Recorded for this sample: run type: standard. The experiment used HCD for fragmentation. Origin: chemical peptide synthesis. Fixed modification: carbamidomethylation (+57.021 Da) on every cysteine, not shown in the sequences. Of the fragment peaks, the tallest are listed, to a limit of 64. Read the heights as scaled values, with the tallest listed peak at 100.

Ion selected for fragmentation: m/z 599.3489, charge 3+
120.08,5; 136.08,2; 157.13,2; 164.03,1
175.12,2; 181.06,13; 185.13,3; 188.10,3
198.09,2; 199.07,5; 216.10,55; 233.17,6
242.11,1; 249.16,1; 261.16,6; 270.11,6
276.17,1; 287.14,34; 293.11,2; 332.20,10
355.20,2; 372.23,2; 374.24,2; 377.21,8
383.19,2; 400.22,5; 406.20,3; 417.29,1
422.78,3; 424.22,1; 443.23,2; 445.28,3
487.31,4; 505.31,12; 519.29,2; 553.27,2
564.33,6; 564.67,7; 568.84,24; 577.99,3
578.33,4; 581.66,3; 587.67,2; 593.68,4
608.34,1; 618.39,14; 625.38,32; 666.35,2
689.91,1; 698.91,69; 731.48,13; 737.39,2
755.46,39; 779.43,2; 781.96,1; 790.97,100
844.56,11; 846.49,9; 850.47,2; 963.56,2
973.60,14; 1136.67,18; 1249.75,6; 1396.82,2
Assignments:
175.12 → y1 +R
276.17 → y2 +T
377.21 → y3 +T
505.31 → y4 +K
618.39 → y5 +L
731.48 → y6 +L
844.56 → y7 +L
422.78 → y7++
973.60 → y8 +E
487.31 → y8++
1136.67 → y9 +Y
568.84 → y9++
1249.75 → y10 +L
625.38 → y10++
1396.82 → y11 +F
698.91 → y11++
755.46 → y12++ +L
790.97 → y13++ +A
216.10 → b2 +SQ
287.14 → b3 +A
400.22 → b4 +L
689.91 → y11-H2O++
781.96 → y13-H2O++
846.49 → y14-NH3++
198.09 → b2-H2O
199.07 → b2-NH3
270.11 → b3-NH3
383.19 → b4-NH3
188.10 → a2
372.23 → a4
593.68 → p-NH3+++
157.13 → AL-CO internal
185.13 → AL internal
233.17 → LF-CO internal
261.16 → LF internal
293.11 → YE internal
332.20 → ALF internal
374.24 → LFL internal
406.20 → LYE internal
424.22 → FLY internal
445.28 → ALFL internal
553.27 → FLYE internal
120.08 → imm F
136.08 → imm Y
Best match: SQALFLYELLLKTTR (confidence 0.99)
Chemical formula: C84H138N20O23
Calculated monoisotopic mass: 1795.0244 Da
Matched intensity: 90%
Bonds covered: 13 of 14
Neutral mass: 1795.025 Da
Residues whose order the peaks leave open: S1-Q2